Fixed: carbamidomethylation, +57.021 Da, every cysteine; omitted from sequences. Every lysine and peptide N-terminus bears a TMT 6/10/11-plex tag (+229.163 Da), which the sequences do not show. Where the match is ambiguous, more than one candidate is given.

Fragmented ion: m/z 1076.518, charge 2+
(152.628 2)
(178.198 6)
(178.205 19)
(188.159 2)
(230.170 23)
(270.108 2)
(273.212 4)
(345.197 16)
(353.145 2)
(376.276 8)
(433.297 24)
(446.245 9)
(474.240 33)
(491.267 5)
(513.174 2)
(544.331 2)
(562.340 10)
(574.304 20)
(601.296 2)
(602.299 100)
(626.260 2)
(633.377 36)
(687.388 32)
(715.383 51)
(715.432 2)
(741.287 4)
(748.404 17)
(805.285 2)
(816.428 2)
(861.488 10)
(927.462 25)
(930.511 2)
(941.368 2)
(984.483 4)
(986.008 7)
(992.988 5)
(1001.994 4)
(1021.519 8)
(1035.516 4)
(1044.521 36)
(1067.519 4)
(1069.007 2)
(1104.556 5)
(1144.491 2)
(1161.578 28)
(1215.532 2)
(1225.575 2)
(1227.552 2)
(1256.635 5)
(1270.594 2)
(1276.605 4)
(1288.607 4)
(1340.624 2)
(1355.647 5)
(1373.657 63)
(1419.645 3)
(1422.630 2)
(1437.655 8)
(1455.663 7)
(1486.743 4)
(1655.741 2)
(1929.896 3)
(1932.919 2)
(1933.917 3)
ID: DEQIPDGM[Oxidation]CIDAEGK (0.99)
Molecular formula: C83[13C]8H148N20[15N]2O33S2
Calculated mass: 2151.0230 Da
Cleavages seen: 13 of 14
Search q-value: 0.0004
From protein: Regucalcin (Rgn, Q64374)
Residues: 199-213
Observed mass: 2151.021 Da
Order not fixed by the main ion series: P5-D6
Peaks accounted for: 376.276 [y(1)] | 433.297 [y(2)] | 562.340 [y(3)] | 633.377 [y(4)] | 748.404 [y(5)] | 861.488 [y(6)] | 1021.519 [y(7)] | 1225.575 [y(9)] | 1437.655 [y(11)] | 345.197 [b(1)] | 474.240 [b(2)] | 602.299 [b(3)] | 715.383 [b(4)] | 927.462 [b(6)] | 984.483 [b(7)] | 544.331 [y(3)-H2O] | 1104.556 [y(8)-CH4SO] | 1161.578 [y(9)-CH4SO] | 1276.605 [y(10)-CH4SO] | 1373.657 [y(11)-CH4SO] | 1419.645 [y(11)-H2O] | 1486.743 [y(12)-CH4SO] | 1227.552 [b(9)-CH4SO] | 1455.663 [b(11)-CH4SO] | 1655.741 [b(13)-CH4SO] | 446.245 [a(2)] | 574.304 [a(3)] | 687.388 [a(4)] | 1044.521 [precursor-CH4SO^2+] | 1067.519 [precursor-H2O^2+] | 270.108 [internal PDG] | 230.170 [whole tag]

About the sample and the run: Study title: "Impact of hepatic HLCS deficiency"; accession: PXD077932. The origin of the sample is Mus musculus. Sample details: run type: fraction series; material: liver; genotype: Hlcs floxed; time: 24 h fasted; tmt mix: eGFP-injected control and iCre-injected Hlcs liver knockout; fraction: 5. The peptides result from digestion with trypsin. Fragmentation: HCD; instrument: Orbitrap Fusion Lumos.